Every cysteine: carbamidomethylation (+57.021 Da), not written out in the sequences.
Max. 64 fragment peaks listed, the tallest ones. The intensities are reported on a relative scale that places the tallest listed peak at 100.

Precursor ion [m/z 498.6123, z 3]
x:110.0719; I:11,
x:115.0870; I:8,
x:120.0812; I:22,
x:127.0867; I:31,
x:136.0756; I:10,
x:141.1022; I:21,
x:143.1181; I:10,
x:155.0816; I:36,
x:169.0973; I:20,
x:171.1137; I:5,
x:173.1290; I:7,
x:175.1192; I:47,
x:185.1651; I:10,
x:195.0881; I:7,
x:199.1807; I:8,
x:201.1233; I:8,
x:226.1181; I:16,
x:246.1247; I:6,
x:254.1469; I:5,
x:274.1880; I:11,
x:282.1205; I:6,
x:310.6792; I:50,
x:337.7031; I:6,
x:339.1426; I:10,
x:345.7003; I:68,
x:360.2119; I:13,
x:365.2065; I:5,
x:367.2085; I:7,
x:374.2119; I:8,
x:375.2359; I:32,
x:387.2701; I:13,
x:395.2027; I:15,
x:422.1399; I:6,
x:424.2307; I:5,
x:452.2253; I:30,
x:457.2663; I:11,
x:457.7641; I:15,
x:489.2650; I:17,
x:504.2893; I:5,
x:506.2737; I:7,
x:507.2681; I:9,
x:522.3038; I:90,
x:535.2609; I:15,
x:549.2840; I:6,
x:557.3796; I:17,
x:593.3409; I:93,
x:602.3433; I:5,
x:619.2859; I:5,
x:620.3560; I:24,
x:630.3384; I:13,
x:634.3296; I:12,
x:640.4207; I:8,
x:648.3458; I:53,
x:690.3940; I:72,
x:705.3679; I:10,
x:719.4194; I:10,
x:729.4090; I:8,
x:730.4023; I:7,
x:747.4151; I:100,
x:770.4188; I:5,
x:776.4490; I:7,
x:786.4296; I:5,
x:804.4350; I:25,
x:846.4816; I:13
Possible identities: {"LSGHGPVVGPAFTVR": "99%"}
Elemental formula: C68H108N20O18 | Theoretical neutral mass: 1492.8150 Da | Backbone bonds with an ion: 12 of 14 | Observed mass: 1492.815 Da | Order taken from the database: L1-S2, G3-H4
Peak identities:
- y1+, 175.1192
- y2+, 274.1880
- y3+, 375.2359
- y4+, 522.3038
- y5+, 593.3409
- y6+, 690.3940
- y6++, 345.7003
- y8+, 846.4816
- b2+, 201.1233
- b4+, 395.2027
- b5+, 452.2253
- b6+, 549.2840
- b7+, 648.3458
- b8+, 747.4151
- b8++, 374.2119
- b9+, 804.4350
- y4-H2O+, 504.2893
- b7-H2O+, 630.3384
- b8-H2O+, 729.4090
- b8-H2O++, 365.2065
- b9-H2O+, 786.4296
- a2+, 173.1290
- a4+, 367.2085
- a5+, 424.2307
- a7+, 620.3560
- a8+, 719.4194
- internal GP-CO, 127.0867
- internal PA-CO, 141.1022
- internal GP, 155.0816
- internal PA, 169.0973
- internal GH, 195.0881
- internal GPA, 226.1181
- internal SGH, 282.1205
- internal SGHG, 339.1426
- imm. H, 110.0719
- imm. F, 120.0812

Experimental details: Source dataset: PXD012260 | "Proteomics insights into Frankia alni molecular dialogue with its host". Sample source (organism): Frankia alni ACN14a. Conditions of this sample: strain: ACN14a. Cleaved with trypsin. MS used: Q Exactive.